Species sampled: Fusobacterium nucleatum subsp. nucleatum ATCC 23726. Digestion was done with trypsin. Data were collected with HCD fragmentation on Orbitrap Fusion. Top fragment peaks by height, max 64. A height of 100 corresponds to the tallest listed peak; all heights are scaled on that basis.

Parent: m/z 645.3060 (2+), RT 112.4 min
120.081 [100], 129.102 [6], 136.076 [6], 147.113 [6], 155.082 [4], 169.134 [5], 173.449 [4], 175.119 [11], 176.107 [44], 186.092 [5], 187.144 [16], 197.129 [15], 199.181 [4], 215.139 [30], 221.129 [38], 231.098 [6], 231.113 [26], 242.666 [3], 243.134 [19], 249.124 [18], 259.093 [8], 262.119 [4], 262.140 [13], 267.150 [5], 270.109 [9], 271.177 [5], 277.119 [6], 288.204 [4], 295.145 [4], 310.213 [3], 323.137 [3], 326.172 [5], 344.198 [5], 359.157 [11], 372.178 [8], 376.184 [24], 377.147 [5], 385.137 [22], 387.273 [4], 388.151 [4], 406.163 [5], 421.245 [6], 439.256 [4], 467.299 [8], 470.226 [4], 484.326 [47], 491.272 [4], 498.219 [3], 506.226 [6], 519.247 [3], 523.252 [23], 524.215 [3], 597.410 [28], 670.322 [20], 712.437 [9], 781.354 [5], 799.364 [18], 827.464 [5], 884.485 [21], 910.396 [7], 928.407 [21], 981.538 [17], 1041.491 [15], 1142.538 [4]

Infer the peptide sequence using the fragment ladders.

Given a precursor m/z of 645.3060 and a charge of 2+, the neutral mass equals 1288.597 Da.

Starting from water plus a proton (19.018), the y series reads from the C-terminus:
y1 147.113: +128.095 = K
y2 262.140: +115.027 = D
y3 376.184: +114.044 = N
y4 523.252: +147.068 = F
y5 670.322: +147.070 = F
y6 799.364: +129.042 = E
y7 928.407: +129.043 = E
y8 1041.491: +113.084 = L/I
y9 1142.538: +101.047 = T
Difference between MH+ and the last y ion: 147.07 = F

With a calculated mass of 1288.598 Da, FTLEEFFNDK is the matched peptide. Note that the steps do not separate L from I.

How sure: secure, 99%
Ions assigned:
* 147.113 = y1
* 262.140 = y2
* 376.184 = y3
* 523.252 = y4
* 670.322 = y5
* 799.364 = y6
* 928.407 = y7
* 1041.491 = y8
* 1142.538 = y9
* 249.124 = b2
* 129.102 = y1-18
* 359.157 = y3-17
* 506.226 = y4-17
* 781.354 = y6-18
* 910.396 = y7-18
* 231.113 = b2-18
* 344.198 = b3-18
* 221.129 = a2
* 187.144 = TL-28 internal
* 197.129 = TL-18 internal
* 215.139 = TL internal
* 231.098 = EE-28 internal
* 259.093 = EE internal
* 262.119 = FN internal
* 267.150 = FF-28 internal
* 277.119 = EF internal
* 295.145 = FF internal
* 372.178 = LEE internal
* 377.147 = FND internal
* 388.151 = EEF-18 internal
* 406.163 = EEF internal
* 519.247 = LEEF internal
* 524.215 = FFND internal
* 120.081 = imm. F
Probable second peptide in the scan: ELLTEYGFPGDDIPVIR, charge 3, m/z 645.34; its peaks: y1 175.119, b2 243.134, y2 288.204, y3 387.273, y4 484.326, y5 597.410, y6 712.437, y7 827.464, y8 884.485, y9 981.538